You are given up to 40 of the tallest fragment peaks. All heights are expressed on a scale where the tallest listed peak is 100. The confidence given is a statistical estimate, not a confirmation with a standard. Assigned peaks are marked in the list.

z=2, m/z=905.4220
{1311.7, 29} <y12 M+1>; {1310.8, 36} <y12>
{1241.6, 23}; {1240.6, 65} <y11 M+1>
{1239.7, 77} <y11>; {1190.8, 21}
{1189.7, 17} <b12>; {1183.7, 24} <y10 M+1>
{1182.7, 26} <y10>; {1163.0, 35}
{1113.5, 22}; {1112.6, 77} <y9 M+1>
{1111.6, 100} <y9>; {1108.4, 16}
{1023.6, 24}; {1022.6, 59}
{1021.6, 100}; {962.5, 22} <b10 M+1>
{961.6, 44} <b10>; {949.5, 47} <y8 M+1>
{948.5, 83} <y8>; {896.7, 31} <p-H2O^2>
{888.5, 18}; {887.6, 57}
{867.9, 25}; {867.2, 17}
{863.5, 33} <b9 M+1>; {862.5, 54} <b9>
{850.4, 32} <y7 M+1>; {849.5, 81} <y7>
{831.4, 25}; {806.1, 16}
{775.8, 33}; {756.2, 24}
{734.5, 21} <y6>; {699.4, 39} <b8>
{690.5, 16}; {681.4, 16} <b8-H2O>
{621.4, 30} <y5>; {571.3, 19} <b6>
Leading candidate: GALEEAGAYVDIEDMAR
Match confidence: very high
Chemical formula: C76H120N20O29S; Monoisotopic mass: 1808.8251 Da; Error: +2.4 ppm; Bonds covered: 8 of 16; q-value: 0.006; Protein's organism: Chlamydomonas reinhardtii; Stretches of unproven order: G1-E5, E13-R17

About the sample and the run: This one is from Chlamydomonas reinhardtii. Experimental condition: run type: fraction series; strain: UTEX 2337 (cell wall-less); material: whole cells; extract: nuclear extract (CelLytic PN kit); method: size exclusion fractionation (BioSep-SEC-s4000), Orbitrap Fusion; fraction: 27. Protease used: trypsin. Expect fragment mass errors of up to 0.5 m/z.